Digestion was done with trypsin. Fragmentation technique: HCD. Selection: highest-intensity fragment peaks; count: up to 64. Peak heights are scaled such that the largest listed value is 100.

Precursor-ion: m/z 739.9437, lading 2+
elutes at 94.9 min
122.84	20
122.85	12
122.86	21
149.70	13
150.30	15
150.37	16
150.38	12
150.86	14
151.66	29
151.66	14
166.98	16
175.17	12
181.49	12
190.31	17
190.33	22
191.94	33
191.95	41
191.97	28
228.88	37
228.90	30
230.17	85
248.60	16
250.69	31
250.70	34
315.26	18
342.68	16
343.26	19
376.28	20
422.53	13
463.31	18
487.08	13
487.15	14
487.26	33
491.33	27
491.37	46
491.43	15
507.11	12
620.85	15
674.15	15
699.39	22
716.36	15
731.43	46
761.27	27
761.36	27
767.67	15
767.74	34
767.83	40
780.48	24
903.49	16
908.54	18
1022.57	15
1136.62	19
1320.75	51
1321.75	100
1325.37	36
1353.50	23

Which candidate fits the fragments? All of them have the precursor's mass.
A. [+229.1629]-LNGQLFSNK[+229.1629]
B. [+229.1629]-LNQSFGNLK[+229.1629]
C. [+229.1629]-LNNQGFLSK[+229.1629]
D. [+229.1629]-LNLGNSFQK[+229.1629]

[+229.1629]-LNNQGFLSK[+229.1629], listed as C. Matching the b and y ions to the spectrum gives 4 for A, 4 for B, 9 for C and 4 for D.

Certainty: high
Interpreted peaks:
| m/z | ion |
|---|---|
| 230.17 | whole tag |
| 315.26 | a1 |
| 343.26 | b1 |
| 376.28 | y1 |
| 463.31 | y2 |
| 699.39 | b4 |
| 731.43 | parent-NH3 2+ |
| 780.48 | y5 |
| 903.49 | b6 |
| 908.54 | y6 |
| 1022.57 | y7 |
| 1136.62 | y8 |